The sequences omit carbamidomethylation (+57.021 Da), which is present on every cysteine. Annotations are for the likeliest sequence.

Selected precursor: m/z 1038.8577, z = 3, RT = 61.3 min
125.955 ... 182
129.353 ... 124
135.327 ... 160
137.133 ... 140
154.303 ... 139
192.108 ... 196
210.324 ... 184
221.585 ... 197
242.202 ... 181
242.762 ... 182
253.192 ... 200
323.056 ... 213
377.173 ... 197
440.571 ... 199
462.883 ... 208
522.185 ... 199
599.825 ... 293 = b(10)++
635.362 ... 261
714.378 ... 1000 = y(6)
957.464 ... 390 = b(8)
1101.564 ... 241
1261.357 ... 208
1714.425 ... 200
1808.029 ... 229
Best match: VEQRTDLDKLVIEMETNGTIDPEEAIR, 60%
Measured neutral mass: 3113.551 Da

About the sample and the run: The sample under study is from Escherichia coli. Sample conditions: material: Fanconi anaemia monoubiquitin ligase complex; extract: SCX fractionation; fraction: SCX 17. The protein sample was treated with trypsin for digestion. Recorded on Q Exactive.